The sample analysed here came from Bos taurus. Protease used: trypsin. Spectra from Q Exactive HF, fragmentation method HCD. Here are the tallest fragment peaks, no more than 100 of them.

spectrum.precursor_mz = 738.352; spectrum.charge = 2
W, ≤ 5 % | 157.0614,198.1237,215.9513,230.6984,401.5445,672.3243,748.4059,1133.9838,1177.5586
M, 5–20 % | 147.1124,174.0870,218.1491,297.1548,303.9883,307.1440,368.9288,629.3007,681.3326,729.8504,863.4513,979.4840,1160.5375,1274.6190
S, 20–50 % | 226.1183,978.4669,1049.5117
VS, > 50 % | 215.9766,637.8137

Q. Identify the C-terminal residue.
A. K = lysine.

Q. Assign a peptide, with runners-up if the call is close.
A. NSPQADDNTTTIAK [99%]

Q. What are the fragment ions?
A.
y1+	147.11
a2+	174.09
int PQ-CO	198.12
y2+	218.15
int PQ	226.12
int PQA	297.15
y12-NH3++	629.30
y12++	637.81
y13-H2O++	672.32
y13++	681.33
parent-NH3++	729.85
y7+	748.41
y8+	863.45
y9+	978.47
y10+	1049.51
y11-NH3+	1160.54
y11+	1177.56
y12+	1274.62

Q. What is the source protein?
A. Adenylate kinase isoenzyme 5 (Ak5, A4IFD0), residues 503 to 516.

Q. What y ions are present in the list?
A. y1, y2, y7, y8, y9, y10, y11, y12 and y13.

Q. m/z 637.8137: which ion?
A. m/z 637.8137 is identified as y12++, representing the last 12 residues (PQADDNTTTIAK), charge 2+.

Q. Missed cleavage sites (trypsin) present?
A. The peptide contains none.